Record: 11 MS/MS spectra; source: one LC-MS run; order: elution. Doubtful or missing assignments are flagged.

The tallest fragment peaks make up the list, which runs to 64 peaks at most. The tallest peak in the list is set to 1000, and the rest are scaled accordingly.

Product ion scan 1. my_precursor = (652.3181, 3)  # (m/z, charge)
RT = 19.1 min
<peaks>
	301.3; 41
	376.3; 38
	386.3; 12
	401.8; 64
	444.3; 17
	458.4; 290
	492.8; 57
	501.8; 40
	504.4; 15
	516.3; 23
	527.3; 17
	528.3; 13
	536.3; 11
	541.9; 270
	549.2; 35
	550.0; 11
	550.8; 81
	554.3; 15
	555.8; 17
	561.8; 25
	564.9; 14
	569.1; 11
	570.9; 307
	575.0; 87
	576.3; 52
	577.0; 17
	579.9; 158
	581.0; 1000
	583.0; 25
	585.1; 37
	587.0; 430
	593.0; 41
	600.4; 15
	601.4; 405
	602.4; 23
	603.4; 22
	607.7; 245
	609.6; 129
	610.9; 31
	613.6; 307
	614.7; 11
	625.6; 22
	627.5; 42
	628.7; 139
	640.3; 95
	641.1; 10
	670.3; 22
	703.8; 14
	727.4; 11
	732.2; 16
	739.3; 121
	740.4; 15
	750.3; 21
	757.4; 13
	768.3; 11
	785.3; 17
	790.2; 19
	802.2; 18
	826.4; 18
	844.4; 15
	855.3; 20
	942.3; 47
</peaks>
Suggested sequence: (+229.16)-RYPSS(+79.97)ISSS(+79.97)PQK(+229.16) (uncertain); alternatively (+229.16)-RYPS(+79.97)SISSS(+79.97)PQK(+229.16) (uncertain)
Organism: Homo sapiens
Identified fragments under the best match:
301.3 → y3^2
376.3 → y1
401.8 → b5-H3PO4^2
458.4 → b6-H3PO4^2
501.8 → b7-H3PO4^2
541.9 → b7-H2O^2
549.2 → b2
550.8 → b7^2
601.4 → y3
602.4 → y3 iso1
628.7 → b9-H3PO4^2
670.3 → y4-H3PO4
750.3 → y4-H2O
942.3 → y6

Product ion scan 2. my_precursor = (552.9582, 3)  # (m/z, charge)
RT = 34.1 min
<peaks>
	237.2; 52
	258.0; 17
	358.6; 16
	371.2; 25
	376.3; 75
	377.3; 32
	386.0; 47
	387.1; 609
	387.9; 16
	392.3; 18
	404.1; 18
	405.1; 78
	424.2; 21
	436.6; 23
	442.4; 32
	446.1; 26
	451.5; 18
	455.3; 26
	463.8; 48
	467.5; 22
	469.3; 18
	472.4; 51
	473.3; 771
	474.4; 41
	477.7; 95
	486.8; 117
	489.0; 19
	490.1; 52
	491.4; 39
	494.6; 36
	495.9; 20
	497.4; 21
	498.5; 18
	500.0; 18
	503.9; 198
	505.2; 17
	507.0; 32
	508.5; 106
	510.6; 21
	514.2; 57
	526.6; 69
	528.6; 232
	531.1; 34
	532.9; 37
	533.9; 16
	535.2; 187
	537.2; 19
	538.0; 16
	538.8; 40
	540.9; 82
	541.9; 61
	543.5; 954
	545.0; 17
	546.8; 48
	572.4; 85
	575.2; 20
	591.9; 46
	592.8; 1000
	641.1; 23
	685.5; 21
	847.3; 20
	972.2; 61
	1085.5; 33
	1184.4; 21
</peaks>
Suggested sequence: (+229.16)-NSSSES(+79.97)AIVPK(+229.16) (probable)
Molecular formula: C62[13C]8H120N15[15N]2O26P | Organism: Homo sapiens
Identified fragments:
237.2 → y2^2
376.3 → y1
455.3 → y2-H2O
473.3 → y2
474.4 → y2 iso1
477.7 → b7-H2O^2 or y7-H3PO4^2
486.8 → b7^2
543.5 → b8^2
572.4 → y3
592.8 → b9^2
685.5 → y4
972.2 → b7
1085.5 → b8
1184.4 → b9

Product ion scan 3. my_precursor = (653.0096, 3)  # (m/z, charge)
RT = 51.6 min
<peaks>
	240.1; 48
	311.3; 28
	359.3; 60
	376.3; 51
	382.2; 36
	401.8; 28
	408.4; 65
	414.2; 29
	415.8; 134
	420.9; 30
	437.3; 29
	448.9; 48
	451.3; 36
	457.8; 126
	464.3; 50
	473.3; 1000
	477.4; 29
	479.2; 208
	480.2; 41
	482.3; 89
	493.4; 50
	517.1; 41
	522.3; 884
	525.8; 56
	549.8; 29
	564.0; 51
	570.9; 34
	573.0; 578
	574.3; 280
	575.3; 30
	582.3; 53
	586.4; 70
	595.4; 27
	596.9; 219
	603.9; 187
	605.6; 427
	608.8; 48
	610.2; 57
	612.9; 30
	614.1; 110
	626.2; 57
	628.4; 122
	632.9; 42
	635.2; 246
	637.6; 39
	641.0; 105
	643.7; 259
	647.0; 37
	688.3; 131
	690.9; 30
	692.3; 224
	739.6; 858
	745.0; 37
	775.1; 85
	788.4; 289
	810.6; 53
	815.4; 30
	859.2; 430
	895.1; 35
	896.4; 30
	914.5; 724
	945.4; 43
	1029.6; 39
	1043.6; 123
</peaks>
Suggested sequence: (+229.16)-VRYS(+79.97)LDPENPTK(+229.16) (secure)
Molecular formula: C78[13C]8H140N19[15N]2O28P | Organism: Homo sapiens
Identified fragments:
376.3 → y1
415.8 → b5-H3PO4^2
457.8 → y6^2
473.3 → b6-H3PO4^2
477.4 → y2
522.3 → b6^2
570.9 → b7^2
574.3 → y3
575.3 → y3 iso1
586.4 → b8-H3PO4^2
635.2 → b8^2
643.7 → b9-H3PO4^2
688.3 → y4
692.3 → b9^2 or b10-H3PO4^2
815.4 → b4
914.5 → y6
1029.6 → y7
1043.6 → b6

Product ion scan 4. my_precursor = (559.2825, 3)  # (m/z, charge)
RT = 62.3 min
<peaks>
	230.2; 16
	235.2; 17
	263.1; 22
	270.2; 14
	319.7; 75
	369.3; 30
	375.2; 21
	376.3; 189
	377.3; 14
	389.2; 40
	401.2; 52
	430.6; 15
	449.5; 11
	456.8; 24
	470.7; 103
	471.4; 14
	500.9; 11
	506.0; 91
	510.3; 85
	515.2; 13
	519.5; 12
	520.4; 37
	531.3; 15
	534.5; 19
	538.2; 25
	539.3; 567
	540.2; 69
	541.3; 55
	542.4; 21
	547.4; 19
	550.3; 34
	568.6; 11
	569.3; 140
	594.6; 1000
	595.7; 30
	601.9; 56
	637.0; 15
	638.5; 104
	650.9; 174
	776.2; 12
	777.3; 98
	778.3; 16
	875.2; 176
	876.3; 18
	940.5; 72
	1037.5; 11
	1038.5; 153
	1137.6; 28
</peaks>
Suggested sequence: (+229.16)-ESYS(+79.97)VYVYK(+229.16) (uncertain); alternatively (+229.16)-ES(+79.97)YSVYVYK(+229.16) (uncertain)
Identified fragments under the best match:
319.7 → y3^2
376.3 → y1
377.3 → y1 iso1
401.2 → y4^2
470.7 → b6-H3PO4^2
539.3 → y2
540.2 → y2 iso1
569.3 → b7^2
601.9 → b8-H3PO4^2
638.5 → y3
777.3 → b5-H3PO4
778.3 → b5-H3PO4 iso1
875.2 → b5
876.3 → b5 iso1
940.5 → b6-H3PO4
1038.5 → b6
1137.6 → b7

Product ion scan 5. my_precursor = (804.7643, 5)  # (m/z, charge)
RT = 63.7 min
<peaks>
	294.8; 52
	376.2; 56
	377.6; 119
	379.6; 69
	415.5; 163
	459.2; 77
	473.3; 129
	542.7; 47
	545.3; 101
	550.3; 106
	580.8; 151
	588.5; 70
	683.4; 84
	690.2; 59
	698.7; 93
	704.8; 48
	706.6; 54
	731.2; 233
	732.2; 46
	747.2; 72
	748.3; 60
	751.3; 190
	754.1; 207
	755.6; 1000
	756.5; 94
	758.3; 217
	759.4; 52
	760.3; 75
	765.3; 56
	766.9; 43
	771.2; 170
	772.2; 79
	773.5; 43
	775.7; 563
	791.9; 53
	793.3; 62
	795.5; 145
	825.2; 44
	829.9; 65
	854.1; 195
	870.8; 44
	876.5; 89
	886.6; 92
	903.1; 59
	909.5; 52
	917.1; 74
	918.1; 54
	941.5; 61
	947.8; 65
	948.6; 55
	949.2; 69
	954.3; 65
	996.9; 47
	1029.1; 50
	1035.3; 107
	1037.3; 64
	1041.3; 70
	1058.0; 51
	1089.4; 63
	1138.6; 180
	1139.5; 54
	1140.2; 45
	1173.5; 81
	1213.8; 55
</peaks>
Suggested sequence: (+229.16)-GQPGNAYDGAGQPSAAYLSM(+15.99)SQGAVANANST(+79.97)PPPYER (favoured); alternatively (+229.16)-GQPGNAYDGAGQPSAAYLSM(+15.99)SQGAVANANS(+79.97)TPPPYER (outside chance)
Organism: Homo sapiens
Identified fragments under the best match:
377.6 → b6^2
545.3 → b9^2
580.8 → b10^2
683.4 → b5
698.7 → y12^2
758.3 → y6
759.4 → y6 iso1
870.8 → y17-H3PO4^2
876.5 → y16^2
1089.4 → b9

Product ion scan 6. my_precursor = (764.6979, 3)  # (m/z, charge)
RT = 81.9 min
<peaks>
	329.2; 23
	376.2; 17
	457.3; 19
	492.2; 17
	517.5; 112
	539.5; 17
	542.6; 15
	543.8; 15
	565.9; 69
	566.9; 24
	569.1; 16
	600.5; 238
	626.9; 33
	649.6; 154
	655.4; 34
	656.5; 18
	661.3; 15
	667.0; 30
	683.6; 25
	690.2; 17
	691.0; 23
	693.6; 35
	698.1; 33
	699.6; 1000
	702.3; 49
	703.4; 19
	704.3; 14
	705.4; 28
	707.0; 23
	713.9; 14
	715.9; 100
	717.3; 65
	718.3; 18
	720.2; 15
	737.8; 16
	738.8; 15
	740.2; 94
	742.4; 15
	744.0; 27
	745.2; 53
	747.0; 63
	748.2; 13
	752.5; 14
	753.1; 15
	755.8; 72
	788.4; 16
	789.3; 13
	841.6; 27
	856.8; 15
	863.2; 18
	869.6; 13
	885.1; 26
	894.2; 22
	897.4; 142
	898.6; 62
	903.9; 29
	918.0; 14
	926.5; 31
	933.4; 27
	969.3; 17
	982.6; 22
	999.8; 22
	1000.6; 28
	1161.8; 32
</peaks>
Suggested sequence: (+229.16)-LNPYPT(+79.97)PS(+79.97)PPHPLYPGR (secure)
Molecular formula: C98[13C]4H153N24[15N]O31P2 | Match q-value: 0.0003 | Organism: Homo sapiens
Identified fragments:
329.2 → y3
517.5 → y9^2
600.5 → y11-H3PO4^2
649.6 → y11^2
691.0 → y12-H3PO4^2
699.6 → b4-H2O
702.3 → y6
703.4 → y6 iso1
717.3 → b4
718.3 → b4 iso1
740.2 → y12^2
747.0 → b11-H3PO4^2
897.4 → b6-H3PO4
898.6 → b6-H3PO4 iso1
926.5 → y16-H3PO4^2
933.4 → b14-H3PO4^2

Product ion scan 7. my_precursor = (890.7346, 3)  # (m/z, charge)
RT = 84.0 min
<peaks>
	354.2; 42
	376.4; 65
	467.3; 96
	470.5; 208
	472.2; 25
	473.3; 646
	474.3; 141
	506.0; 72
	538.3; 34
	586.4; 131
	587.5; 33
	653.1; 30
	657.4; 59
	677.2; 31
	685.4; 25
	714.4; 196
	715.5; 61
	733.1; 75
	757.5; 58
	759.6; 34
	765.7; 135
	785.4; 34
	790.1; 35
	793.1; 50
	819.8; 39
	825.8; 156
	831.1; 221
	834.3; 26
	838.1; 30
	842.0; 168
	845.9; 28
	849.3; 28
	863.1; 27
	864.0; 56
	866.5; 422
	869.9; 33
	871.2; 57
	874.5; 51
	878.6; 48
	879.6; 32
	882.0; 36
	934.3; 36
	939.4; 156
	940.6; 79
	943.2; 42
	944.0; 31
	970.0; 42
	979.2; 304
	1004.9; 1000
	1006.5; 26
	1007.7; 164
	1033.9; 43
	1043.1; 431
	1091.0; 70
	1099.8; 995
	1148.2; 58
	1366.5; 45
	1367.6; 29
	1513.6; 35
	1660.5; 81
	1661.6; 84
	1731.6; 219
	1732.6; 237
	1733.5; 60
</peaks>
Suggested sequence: (+229.16)-DNDSESDY(+79.97)MFM(+15.99)APGAGAIPK(+229.16) (favoured); alternatively (+229.16)-DNDSES(+79.97)DYMFM(+15.99)APGAGAIPK(+229.16) (outside chance); alternatively (+229.16)-DNDS(+79.97)ESDYMFM(+15.99)APGAGAIPK(+229.16) (outside chance)
Organism: Homo sapiens
Identified fragments under the best match:
470.5 → y8^2
473.3 → y2
474.3 → y2 iso1
506.0 → y9^2
586.4 → y3
587.5 → y3 iso1
653.1 → y11^2
657.4 → y4
714.4 → y5
715.5 → y5 iso1
785.4 → y6
831.1 → b11^2 or y13-H2O^2
866.5 → b12^2
934.3 → b14-H2O^2
939.4 → y8
940.6 → y8 iso1
970.0 → b15-H2O^2
979.2 → b15^2
1007.7 → b16^2
1033.9 → b17-H2O^2
1043.1 → b17^2
1099.8 → b18^2
1366.5 → b9
1367.6 → b9 iso1
1513.6 → b10
1660.5 → b11
1661.6 → b11 iso1
1731.6 → b12
1732.6 → b12 iso1

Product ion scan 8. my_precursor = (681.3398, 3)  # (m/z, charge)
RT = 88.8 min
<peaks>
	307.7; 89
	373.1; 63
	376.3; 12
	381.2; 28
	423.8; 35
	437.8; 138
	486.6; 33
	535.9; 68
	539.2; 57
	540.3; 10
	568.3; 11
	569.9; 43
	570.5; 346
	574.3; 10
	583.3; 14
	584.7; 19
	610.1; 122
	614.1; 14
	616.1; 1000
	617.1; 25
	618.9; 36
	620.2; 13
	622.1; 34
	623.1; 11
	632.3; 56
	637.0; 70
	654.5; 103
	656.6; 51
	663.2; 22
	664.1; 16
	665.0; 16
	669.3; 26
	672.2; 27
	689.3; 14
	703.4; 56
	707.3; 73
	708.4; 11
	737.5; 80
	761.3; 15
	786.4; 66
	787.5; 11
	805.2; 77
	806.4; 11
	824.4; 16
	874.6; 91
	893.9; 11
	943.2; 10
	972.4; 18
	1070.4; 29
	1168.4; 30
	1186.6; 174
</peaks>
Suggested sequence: (+229.16)-RIDFIPVS(+79.97)PAPS(+79.97)PTR (secure)
Molecular formula: C83[13C]4H143N22[15N]O29P2 | Organism: Homo sapiens
Identified fragments:
307.7 → b3^2
373.1 → y3
381.2 → b4^2
437.8 → b5^2 or y8-H3PO4^2
486.6 → y8^2
539.2 → y5-H3PO4
540.3 → y5-H3PO4 iso1
570.5 → b8-H3PO4^2
610.1 → b8-H2O^2 or y6-H3PO4
618.9 → b9-H3PO4^2
632.3 → y11-H2O^2
654.5 → b10-H3PO4^2
707.3 → y7-H3PO4
708.4 → y7-H3PO4 iso1
786.4 → b12-H3PO4^2
805.2 → y7
806.4 → y7 iso1
874.6 → b5
1168.4 → y10

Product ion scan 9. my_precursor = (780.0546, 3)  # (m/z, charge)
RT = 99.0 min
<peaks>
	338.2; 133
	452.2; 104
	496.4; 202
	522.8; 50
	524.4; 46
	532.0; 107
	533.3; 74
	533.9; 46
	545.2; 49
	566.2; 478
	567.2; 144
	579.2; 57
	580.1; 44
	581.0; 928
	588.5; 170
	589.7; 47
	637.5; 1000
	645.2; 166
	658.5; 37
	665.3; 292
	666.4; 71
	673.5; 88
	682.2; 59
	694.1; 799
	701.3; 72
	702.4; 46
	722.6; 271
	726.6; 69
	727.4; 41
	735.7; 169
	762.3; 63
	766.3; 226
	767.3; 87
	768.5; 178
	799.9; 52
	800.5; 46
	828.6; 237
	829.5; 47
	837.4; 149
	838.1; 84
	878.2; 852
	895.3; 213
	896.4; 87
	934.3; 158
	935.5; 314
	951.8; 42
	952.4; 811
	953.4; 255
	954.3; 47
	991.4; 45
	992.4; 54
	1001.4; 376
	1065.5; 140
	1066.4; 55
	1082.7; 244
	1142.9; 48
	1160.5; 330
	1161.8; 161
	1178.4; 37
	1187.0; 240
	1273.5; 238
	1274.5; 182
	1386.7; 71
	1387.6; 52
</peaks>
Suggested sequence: (+229.16)-TVLDT(+79.97)SYALIGETVNNYR (uncertain); alternatively (+229.16)-TVLDTS(+79.97)YALIGETVNNYR (uncertain); alternatively (+229.16)-T(+79.97)VLDTSYALIGETVNNYR (outside chance)
Organism: Homo sapiens
Identified fragments under the best match:
338.2 → y2
452.2 → y3
496.4 → b7-H3PO4^2
524.4 → y9-H2O^2
533.3 → y9^2
566.2 → y4
567.2 → y4 iso1
581.0 → b8^2 or y10-H2O^2
588.5 → b9-H3PO4^2
637.5 → b9^2
645.2 → b10-H3PO4^2
658.5 → b4
665.3 → y5
666.4 → y5 iso1
673.5 → b11-H3PO4^2
694.1 → b10^2
722.6 → b11^2
766.3 → y6
767.3 → y6 iso1
828.6 → b13-H2O^2 or b6-H3PO4
837.4 → b13^2
838.1 → b14-H3PO4^2
878.2 → b14-H2O^2
895.3 → y7 or b15-H3PO4^2
934.3 → y8-H2O
952.4 → y8
953.4 → y8 iso1
991.4 → b7-H3PO4
1001.4 → b16^2
1065.5 → y9
1066.4 → y9 iso1
1082.7 → b17^2
1160.5 → b8
1273.5 → b9
1274.5 → b9 iso1
1386.7 → b10
1387.6 → b10 iso1

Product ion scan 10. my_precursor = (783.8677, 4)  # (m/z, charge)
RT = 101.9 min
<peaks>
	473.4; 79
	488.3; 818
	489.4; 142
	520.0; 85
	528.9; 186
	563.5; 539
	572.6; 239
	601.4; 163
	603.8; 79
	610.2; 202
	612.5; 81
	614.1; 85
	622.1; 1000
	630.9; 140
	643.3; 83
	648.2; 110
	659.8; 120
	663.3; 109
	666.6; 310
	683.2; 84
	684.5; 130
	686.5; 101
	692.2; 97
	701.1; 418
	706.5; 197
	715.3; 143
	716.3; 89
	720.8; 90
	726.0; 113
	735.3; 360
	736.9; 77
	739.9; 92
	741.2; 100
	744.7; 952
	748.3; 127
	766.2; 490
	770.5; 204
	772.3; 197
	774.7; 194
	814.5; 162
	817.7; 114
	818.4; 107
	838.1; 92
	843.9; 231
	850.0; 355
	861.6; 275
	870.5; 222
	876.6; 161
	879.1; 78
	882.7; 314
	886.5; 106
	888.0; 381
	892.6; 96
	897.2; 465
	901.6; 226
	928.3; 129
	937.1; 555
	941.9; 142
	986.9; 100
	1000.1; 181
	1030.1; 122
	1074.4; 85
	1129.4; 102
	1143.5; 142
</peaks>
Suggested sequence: (+229.16)-LLDLSDSTSVASFPSADET(+79.97)DGNLPESR (outside chance); alternatively (+229.16)-LLDLSDS(+79.97)TSVASFPSADETDGNLPESR (outside chance); alternatively (+229.16)-LLDLSDSTSVAS(+79.97)FPSADETDGNLPESR (outside chance); alternatively (+229.16)-LLDLSDSTSVASFPS(+79.97)ADETDGNLPESR (outside chance)
Identified fragments under the best match:
488.3 → y4
489.4 → y4 iso1
601.4 → y5
666.6 → b11^2 or b4-H2O
684.5 → b4
715.3 → y6
772.3 → y7
886.5 → b6
888.0 → y17-H3PO4^2
901.6 → y16^2
937.1 → y17^2
1030.1 → y19^2
1143.5 → b9-H2O

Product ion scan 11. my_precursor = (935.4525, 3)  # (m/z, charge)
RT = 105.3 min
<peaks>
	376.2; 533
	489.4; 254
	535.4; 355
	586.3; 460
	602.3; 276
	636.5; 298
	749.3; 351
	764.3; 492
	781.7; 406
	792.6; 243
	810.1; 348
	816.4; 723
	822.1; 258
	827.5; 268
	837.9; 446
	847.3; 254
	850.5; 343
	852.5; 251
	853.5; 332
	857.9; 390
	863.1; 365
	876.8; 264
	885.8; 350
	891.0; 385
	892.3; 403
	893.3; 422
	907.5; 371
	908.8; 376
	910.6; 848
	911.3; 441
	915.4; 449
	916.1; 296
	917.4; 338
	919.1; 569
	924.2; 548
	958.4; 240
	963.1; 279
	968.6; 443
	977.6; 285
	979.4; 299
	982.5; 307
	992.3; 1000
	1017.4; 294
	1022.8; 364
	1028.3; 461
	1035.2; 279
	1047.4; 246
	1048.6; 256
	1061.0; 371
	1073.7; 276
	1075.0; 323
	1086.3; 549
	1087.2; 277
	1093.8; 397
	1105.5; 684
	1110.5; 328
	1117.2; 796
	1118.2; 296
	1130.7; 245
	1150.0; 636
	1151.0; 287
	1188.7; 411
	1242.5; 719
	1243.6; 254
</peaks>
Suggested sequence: (+229.16)-TSS(+79.97)VPEYVYNLHLVENDFVGGR (uncertain); alternatively (+229.16)-TS(+79.97)SVPEYVYNLHLVENDFVGGR (outside chance); alternatively (+229.16)-T(+79.97)SSVPEYVYNLHLVENDFVGGR (outside chance)
Organism: Homo sapiens
Identified fragments under the best match:
535.4 → y5
586.3 → b4-H3PO4
764.3 → y7
781.7 → b11^2
850.5 → b12^2
893.3 → y8
992.3 → y9
1061.0 → y18^2
1105.5 → y10
1110.5 → y19^2
1242.5 → y11
1243.6 → y11 iso1

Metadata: Sample: Homo sapiens. The study examines how short (3 h) amino acid withdrawal remodels the phosphoproteome of cytosolic and nuclear fractions of HEK293T cells. Fractionated samples from fed and starved cells were combined by TMT labelling, enriched for phosphopeptides and split into high-pH fractions. The sample: strain: HEK293T; material: cells; extract: phosphopeptide enrichment (Fe-NTA); fraction: 5. Cleaved with trypsin. The instrument in this experiment was Orbitrap Fusion Lumos; ions were fragmented by CID. Expect fragment mass errors of up to 0.5 m/z.